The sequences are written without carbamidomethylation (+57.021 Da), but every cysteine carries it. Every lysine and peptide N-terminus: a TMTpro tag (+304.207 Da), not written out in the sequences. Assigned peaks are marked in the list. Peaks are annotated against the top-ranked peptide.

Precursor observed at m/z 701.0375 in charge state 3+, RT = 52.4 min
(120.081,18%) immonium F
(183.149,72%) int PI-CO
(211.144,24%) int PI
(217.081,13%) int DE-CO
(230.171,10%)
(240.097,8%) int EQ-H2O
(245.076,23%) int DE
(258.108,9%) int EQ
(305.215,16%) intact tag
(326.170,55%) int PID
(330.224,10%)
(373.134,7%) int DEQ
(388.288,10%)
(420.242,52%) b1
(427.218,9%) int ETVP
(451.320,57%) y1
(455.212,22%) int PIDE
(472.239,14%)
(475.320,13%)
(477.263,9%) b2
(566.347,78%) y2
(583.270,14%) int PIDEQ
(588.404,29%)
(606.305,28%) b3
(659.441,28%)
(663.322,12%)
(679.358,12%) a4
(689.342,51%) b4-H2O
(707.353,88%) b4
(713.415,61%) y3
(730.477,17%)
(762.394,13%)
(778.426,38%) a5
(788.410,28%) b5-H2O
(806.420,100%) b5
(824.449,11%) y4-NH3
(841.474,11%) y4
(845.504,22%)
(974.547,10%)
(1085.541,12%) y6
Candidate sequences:
1) N[Deamidated]GETVPIDEQFDK - firm, 99%
Calculated monoisotopic mass: 2100.0872 Da
Source protein: Kinesin-1 heavy chain (KIF5B, P33176)
Order taken from the database: P6-I7, D8-E9

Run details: This one is from Homo sapiens. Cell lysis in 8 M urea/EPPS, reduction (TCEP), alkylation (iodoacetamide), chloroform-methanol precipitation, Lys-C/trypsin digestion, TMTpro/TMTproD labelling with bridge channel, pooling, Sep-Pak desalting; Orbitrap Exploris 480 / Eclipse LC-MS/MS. Experimental condition: material: cells. The protease here was trypsin. Fragmentation: HCD.